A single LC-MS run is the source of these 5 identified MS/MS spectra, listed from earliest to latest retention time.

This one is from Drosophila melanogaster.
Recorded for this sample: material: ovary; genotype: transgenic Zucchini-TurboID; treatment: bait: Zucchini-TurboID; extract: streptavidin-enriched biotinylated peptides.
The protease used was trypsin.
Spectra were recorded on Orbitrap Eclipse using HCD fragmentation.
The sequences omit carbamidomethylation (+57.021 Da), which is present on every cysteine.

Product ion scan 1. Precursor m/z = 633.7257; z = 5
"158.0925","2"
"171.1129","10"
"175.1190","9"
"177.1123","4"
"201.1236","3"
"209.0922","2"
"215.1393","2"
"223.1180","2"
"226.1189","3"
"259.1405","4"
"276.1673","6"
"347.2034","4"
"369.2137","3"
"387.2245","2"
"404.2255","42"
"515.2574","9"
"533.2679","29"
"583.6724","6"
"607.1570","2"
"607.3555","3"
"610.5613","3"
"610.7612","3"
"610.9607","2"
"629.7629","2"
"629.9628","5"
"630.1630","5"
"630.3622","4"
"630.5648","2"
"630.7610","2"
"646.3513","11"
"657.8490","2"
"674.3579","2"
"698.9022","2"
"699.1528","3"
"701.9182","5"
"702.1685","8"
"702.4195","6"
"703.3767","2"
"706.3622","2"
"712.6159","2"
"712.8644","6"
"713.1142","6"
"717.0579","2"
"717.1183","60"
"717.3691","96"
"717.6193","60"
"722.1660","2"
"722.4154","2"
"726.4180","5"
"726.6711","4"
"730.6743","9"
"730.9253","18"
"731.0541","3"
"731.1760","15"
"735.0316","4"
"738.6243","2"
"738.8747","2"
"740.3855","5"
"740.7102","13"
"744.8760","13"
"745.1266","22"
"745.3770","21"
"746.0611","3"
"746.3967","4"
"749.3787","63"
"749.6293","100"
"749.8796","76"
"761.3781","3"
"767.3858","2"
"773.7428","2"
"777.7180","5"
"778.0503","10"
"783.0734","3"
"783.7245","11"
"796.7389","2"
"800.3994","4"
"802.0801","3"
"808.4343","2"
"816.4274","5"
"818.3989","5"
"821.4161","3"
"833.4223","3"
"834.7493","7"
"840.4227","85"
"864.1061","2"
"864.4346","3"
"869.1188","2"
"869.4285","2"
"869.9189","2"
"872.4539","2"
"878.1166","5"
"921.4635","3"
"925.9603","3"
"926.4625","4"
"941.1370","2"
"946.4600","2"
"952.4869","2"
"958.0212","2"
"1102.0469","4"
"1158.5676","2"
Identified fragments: 175.1190 (y1) | 276.1673 (y2) | 347.2034 (y3) | 404.2255 (y4) | 533.2679 (y5) | 646.3513 (y6) | 761.3781 (y7) | 818.3989 (y8) | 946.4600 (y9) | 925.9603 (y16²⁺) | 800.3994 (y20³⁺) | 833.4223 (y21³⁺) | 171.1129 (b2) | 657.8490 (b11²⁺) | 740.3855 (b18³⁺) | 783.0734 (b19³⁺) | 802.0801 (b20³⁺) | 840.4227 (b21³⁺) | 878.1166 (b22³⁺) | 158.0925 (y1-NH3) | 259.1405 (y2-NH3) | 515.2574 (y5-H2O) | 926.4625 (y16²⁺ iso1)
Possible identities:
1. GIEPNRVTYQRLIARYCQQGDIEGATR (prob. 0.99)
Theoretical neutral mass: 3163.5945 Da
Explained intensity: 25%
Measured neutral mass: 3163.592 Da

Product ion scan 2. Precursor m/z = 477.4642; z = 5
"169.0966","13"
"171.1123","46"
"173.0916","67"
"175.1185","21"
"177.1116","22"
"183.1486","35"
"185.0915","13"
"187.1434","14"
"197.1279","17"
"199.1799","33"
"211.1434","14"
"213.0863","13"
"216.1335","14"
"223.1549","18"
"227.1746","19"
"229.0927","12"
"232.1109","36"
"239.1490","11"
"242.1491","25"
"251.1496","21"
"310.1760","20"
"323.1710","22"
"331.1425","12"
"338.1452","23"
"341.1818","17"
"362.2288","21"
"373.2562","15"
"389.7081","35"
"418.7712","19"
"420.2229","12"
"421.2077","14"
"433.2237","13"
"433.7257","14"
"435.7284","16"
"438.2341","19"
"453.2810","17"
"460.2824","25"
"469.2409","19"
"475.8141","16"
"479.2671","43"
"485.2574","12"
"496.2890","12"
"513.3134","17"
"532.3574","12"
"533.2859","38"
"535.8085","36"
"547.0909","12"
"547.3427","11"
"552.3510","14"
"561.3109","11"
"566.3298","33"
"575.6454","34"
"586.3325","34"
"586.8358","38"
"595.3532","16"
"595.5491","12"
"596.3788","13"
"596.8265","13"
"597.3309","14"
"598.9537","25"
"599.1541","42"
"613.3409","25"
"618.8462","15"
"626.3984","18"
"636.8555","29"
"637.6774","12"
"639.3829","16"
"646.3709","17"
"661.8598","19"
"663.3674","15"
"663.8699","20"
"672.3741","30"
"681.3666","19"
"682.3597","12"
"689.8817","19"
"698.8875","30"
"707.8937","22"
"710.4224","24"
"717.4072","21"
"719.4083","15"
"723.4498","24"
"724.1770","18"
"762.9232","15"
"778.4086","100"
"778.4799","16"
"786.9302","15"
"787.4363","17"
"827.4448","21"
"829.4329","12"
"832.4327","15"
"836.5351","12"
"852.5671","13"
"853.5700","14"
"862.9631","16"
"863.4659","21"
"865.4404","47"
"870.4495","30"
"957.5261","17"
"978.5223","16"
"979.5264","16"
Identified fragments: 957.5261 (y8) | 479.2671 (y8²⁺) | 535.8085 (y9²⁺) | 586.3325 (y10²⁺) | 636.8555 (y11²⁺) | 672.3741 (y12²⁺) | 707.8937 (y13²⁺) | 453.2810 (b4) | 552.3510 (b5) | 639.3829 (b6) | 710.4224 (b7) | 870.4495 (b8) | 435.7284 (b8²⁺) | 485.2574 (b9²⁺) | 663.3674 (y12-H2O²⁺) | 698.8875 (y13-H2O²⁺) | 323.1710 (b3-NH3) | 242.1491 (int(VAA)) | 331.1425 (int(ACV)) | 596.3788 (int(PKIVSA)) | 586.8358 (y10²⁺ iso1) | 663.8699 (y12-H2O²⁺ iso1)
Possible identities:
1. NPKIVSACVAATTLALREFGHK (prob. 0.99)
Theoretical neutral mass: 2382.2842 Da
Explained intensity: 24%
Measured neutral mass: 2382.285 Da

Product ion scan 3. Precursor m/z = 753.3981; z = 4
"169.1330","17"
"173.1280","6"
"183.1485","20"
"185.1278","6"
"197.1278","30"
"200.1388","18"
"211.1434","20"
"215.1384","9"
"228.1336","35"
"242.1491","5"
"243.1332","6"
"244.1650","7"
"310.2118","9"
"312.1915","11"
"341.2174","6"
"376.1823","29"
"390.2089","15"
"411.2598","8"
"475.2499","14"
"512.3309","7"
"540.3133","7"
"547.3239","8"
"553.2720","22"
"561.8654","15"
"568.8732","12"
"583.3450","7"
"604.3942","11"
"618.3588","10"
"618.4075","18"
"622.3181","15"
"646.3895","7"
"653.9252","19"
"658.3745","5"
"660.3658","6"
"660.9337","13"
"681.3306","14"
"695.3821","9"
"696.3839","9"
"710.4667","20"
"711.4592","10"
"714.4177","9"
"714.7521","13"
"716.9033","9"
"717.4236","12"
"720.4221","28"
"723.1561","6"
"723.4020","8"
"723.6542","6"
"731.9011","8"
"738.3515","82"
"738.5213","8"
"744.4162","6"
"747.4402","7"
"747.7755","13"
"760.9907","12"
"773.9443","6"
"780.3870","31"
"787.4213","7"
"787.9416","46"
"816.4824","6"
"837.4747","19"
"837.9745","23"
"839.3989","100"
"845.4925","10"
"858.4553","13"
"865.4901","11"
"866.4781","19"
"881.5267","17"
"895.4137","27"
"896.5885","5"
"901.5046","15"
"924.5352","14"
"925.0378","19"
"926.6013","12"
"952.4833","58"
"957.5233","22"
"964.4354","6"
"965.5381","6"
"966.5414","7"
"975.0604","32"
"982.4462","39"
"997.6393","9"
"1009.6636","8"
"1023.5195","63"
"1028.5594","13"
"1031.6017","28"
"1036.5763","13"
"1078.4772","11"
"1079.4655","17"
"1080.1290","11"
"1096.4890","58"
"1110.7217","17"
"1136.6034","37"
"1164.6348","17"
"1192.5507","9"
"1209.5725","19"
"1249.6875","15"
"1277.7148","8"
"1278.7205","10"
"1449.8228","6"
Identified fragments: 376.1823 (y4) | 475.2499 (y5) | 622.3181 (y6) | 780.3870 (y8) | 895.4137 (y9) | 982.4462 (y10) | 1096.4890 (y11) | 1209.5725 (y12) | 243.1332 (b2) | 658.3745 (b6) | 787.4213 (b7) | 858.4553 (b8) | 957.5233 (b9) | 1028.5594 (b10) | 660.3658 (b12²⁺) | 716.9033 (b13²⁺) | 787.9416 (b15²⁺) | 837.4747 (b16²⁺) | 901.5046 (b17²⁺) | 964.4354 (y10-H2O) | 1078.4772 (y11-H2O) | 1079.4655 (y11-NH3) | 1192.5507 (y12-NH3) | 215.1384 (a2) | 242.1491 (int(AVA)) | 341.2174 (int(VQI)) | 837.9745 (b16²⁺ iso1)
Possible identities:
1. IEKSTVEAVAKYIAAVQINSDGTFVGGDK (prob. 0.99)
Theoretical neutral mass: 3009.5659 Da
Explained intensity: 28%
Measured neutral mass: 3009.563 Da
Further peaks fit a co-eluting peptide: VPLTSALKAKILALTGQYGTGR [z=3] - 197.1278 (b2) | 310.2118 (b3) | 390.2089 (y4) | 411.2598 (b4) | 553.2720 (y5) | 681.3306 (y6) | 738.3515 (y7) | 839.3989 (y8) | 952.4833 (y9) | 1023.5195 (y10) | 1136.6034 (y11) | 1249.6875 (y12)

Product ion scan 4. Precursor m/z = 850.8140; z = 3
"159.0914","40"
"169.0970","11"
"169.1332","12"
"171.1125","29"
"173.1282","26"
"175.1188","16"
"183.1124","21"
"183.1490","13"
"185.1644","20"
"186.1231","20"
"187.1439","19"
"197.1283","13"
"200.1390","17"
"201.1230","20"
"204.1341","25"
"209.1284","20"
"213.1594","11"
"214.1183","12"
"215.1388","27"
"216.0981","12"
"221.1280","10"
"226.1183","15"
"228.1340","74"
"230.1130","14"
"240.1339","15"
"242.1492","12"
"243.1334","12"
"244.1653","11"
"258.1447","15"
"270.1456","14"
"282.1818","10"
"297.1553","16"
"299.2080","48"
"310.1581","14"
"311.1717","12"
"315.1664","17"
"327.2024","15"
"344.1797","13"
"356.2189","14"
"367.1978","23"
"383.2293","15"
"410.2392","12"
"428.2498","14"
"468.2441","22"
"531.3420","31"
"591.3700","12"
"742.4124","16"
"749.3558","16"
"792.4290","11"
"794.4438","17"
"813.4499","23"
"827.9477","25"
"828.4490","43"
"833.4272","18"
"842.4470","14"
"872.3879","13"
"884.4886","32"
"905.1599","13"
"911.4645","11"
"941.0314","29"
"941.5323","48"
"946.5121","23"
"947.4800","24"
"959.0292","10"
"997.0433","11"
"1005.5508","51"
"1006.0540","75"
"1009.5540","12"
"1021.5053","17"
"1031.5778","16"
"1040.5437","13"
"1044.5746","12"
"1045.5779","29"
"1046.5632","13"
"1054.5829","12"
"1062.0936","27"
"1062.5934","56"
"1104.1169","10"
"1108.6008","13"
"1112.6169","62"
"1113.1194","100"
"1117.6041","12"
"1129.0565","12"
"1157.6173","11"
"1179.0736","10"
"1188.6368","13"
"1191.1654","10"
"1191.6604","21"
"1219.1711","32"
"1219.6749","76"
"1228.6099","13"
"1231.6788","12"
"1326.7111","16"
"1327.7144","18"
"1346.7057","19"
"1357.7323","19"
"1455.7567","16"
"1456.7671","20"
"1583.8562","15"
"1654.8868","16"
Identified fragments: 204.1341 (y2) | 367.1978 (y3) | 468.2441 (y4) | 1326.7111 (y11) | 1455.7567 (y12) | 1583.8562 (y13) | 792.4290 (y13²⁺) | 1654.8868 (y14) | 827.9477 (y14²⁺) | 884.4886 (y15²⁺) | 941.0314 (y16²⁺) | 1005.5508 (y17²⁺) | 1062.0936 (y18²⁺) | 1112.6169 (y19²⁺) | 1219.1711 (y22²⁺) | 171.1125 (b2) | 228.1340 (b3) | 327.2024 (b4) | 428.2498 (b5) | 186.1231 (y2-H2O) | 997.0433 (y17-NH3²⁺) | 410.2392 (b5-H2O) | 200.1390 (a3) | 299.2080 (a4) | 214.1183 (int(GGV)) | 240.1339 (int(GVT-H2O)) | 258.1447 (int(GVT)) | 297.1553 (int(KEG-H2O)) | 315.1664 (int(KEG)) | 344.1797 (int(TLE)) | 356.2189 (int(LEI)) | 828.4490 (y14²⁺ iso1) | 941.5323 (y16²⁺ iso1) | 1006.0540 (y17²⁺ iso1) | 1062.5934 (y18²⁺ iso1) | 1113.1194 (y19²⁺ iso1) | 1219.6749 (y22²⁺ iso1) | 1327.7144 (y11 iso1) | 1456.7671 (y12 iso1)
Possible identities:
1. IGGVTLEILAKEGLQRYQLTYGK (prob. 0.99)
Theoretical neutral mass: 2549.4217 Da
Explained intensity: 55%
Measured neutral mass: 2549.420 Da

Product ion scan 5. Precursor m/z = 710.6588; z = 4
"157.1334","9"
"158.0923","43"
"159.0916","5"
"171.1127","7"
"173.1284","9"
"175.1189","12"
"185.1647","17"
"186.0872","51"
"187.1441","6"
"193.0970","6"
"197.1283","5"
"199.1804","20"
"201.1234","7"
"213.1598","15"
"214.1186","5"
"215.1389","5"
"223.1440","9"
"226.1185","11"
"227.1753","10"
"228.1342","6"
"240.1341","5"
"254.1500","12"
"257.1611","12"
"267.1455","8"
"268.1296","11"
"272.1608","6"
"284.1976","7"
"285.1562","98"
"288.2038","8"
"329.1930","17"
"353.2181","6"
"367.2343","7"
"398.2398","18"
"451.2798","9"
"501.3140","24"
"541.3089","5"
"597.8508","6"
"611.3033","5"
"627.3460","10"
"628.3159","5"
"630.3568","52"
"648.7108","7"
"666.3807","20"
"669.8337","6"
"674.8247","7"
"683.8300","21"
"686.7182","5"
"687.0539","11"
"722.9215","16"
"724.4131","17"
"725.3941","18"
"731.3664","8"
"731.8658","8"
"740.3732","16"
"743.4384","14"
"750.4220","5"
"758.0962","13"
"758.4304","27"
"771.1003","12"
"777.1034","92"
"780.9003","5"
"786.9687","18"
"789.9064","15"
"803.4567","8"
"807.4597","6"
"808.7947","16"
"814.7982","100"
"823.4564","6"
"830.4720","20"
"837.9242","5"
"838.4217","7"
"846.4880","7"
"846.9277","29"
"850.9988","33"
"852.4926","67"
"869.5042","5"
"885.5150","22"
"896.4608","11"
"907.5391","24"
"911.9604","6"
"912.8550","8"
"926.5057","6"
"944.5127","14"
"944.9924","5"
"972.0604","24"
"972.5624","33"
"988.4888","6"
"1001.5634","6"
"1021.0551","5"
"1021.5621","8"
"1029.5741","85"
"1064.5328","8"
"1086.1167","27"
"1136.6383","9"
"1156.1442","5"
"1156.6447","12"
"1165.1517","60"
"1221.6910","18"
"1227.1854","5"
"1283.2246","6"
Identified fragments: 175.1189 (y1) | 329.1930 (y3) | 725.3941 (y7) | 541.3089 (y10²⁺) | 597.8508 (y11²⁺) | 666.3807 (y12²⁺) | 722.9215 (y13²⁺) | 786.9687 (y14²⁺) | 850.9988 (y15²⁺) | 907.5391 (y16²⁺) | 972.0604 (y17²⁺) | 1029.5741 (y18²⁺) | 686.7182 (y18³⁺) | 1086.1167 (y19²⁺) | 724.4131 (y19³⁺) | 1136.6383 (y20²⁺) | 758.0962 (y20³⁺) | 1165.1517 (y21²⁺) | 777.1034 (y21³⁺) | 1221.6910 (y22²⁺) | 814.7982 (y22³⁺) | 852.4926 (y23³⁺) | 885.5150 (y24³⁺) | 186.0872 (b2) | 285.1562 (b3) | 398.2398 (b4) | 1021.0551 (y18-NH3²⁺) | 1156.1442 (y21-H2O²⁺) | 1156.6447 (y21-NH3²⁺) | 267.1455 (b3-H2O) | 268.1296 (b3-NH3) | 158.0923 (a2) | 257.1611 (a3) | 171.1127 (int(AV)) | 173.1284 (int(TV-CO)) | 185.1647 (int(VI-CO)) | 187.1441 (int(TI-CO)) | 197.1283 (int(VP)) | 199.1804 (int(IL-CO)) | 201.1234 (int(TV)) | 213.1598 (int(VI)) | 215.1389 (int(TI)) | 227.1753 (int(IL)) | 254.1500 (int(LGT-H2O)) | 272.1608 (int(LGT)) | 284.1976 (int(AVI)) | 367.2343 (int(VPLG)) | 687.0539 (y18³⁺ iso1) | 758.4304 (y20³⁺ iso1) | 972.5624 (y17²⁺ iso1) | 1021.5621 (y18-NH3²⁺ iso1)
Possible identities:
1. NAVILGTIDEIQKLHIRTVPLGEGPR (prob. 0.99)
Theoretical neutral mass: 2838.6080 Da
Explained intensity: 71%
Measured neutral mass: 2838.606 Da